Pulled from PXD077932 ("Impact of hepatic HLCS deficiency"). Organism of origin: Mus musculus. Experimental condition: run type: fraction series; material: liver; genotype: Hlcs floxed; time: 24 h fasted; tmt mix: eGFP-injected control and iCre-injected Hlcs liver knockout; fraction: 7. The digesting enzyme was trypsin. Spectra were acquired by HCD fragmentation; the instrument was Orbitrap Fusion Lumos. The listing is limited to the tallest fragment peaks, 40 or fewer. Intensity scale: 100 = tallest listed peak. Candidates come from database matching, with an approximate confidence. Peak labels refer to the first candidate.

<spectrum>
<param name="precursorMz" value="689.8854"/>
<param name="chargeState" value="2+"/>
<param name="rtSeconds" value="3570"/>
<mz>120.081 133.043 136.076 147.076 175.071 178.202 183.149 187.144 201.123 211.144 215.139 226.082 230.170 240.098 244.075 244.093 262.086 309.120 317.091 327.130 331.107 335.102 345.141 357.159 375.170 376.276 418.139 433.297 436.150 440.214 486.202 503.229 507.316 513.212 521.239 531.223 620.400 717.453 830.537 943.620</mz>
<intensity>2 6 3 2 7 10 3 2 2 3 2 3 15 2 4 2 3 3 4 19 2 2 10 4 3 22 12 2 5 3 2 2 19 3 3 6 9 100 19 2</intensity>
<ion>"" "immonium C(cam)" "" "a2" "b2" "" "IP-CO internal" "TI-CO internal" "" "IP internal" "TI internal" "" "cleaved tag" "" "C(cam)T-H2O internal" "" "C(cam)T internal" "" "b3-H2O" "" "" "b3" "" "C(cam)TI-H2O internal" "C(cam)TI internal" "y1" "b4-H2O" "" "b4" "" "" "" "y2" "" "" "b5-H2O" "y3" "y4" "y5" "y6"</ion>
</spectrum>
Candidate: SSC(cam)TIIPLMK(tmt)
Assignment confidence: 99%
Other possibilities: n/a
PTMs: carbamidomethylation on C3 and a TMT 6/10/11-plex tag on K10
Share of listed intensity explained: 78%
Backbone bonds with an ion: 8 of 9
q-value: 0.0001
Protein match: Fatty acid synthase (Fasn, P19096)
Residues: 777-786
Organism: Mus musculus
Order not fixed by the main ion series: none